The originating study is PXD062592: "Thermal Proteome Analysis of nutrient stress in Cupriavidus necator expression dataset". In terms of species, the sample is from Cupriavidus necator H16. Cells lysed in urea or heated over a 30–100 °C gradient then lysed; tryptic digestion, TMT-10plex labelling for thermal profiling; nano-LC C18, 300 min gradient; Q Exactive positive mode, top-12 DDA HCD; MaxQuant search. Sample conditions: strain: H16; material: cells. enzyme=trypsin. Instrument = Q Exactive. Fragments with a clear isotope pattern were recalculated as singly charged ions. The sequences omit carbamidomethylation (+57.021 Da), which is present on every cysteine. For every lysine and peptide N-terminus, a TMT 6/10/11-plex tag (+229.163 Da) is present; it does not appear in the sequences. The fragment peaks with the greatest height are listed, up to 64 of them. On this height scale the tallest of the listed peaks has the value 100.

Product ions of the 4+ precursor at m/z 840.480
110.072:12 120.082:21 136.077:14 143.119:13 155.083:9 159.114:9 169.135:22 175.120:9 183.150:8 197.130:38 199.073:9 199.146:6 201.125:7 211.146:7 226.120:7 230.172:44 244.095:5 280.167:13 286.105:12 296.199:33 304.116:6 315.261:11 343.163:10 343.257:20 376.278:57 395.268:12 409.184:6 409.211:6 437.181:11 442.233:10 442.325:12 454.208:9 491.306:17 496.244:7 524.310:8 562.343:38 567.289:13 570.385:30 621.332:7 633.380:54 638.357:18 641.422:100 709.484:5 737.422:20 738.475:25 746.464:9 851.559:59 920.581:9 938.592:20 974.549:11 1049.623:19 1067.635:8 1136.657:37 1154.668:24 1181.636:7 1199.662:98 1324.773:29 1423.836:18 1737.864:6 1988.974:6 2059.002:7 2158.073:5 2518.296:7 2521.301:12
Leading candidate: LVQAPLSESLGVPVVVENVPGAGGNIAADK
Estimated probability: 99%
Alternatives: n/a
Elemental formula: C144[13C]8H254N36[15N]2O46
Calculated mass: 3357.8914 Da
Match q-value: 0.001
Protein: Probable extra-cytoplasmic solute receptor (H16_A2303, Q0K9C2)
Protein positions: 57-86
Taxon: Cupriavidus necator
Order not shown by the fragments: L10-G11, P13-V19, P20-A22, G23-N25
Peak assignments: 155.083 internal-PG, 169.135 internal-VP-CO, 183.150 internal-PL-CO, 197.130 internal-VP, 199.146 internal-VV, 201.125 internal-LS, 211.146 internal-PL, 226.120 internal-PGA, 230.172 tag ion, 244.095 internal-EN, 286.105 internal-SES-H2O, 296.199 internal-VPV, 304.116 internal-SES, 315.261 a1, 343.163 internal-VEN, 343.257 b1, 376.278 y1, 395.268 internal-VPVV, 442.233 internal-VVEN, 442.325 b2, 454.208 internal-PGAGGN, 491.306 y2, 524.310 internal-PVVVE, 562.343 y3, 570.385 b3, 633.380 y4, 638.357 internal-PVVVEN, 641.422 b4, 738.475 b5, 746.464 y5, 851.559 b6, 920.581 b7-H2O, 938.592 b7, 974.549 y8, 1049.623 b8-H2O, 1067.635 b8, 1136.657 b9-H2O, 1154.668 b9, 1199.662 y11, 1324.773 b11, 1423.836 b12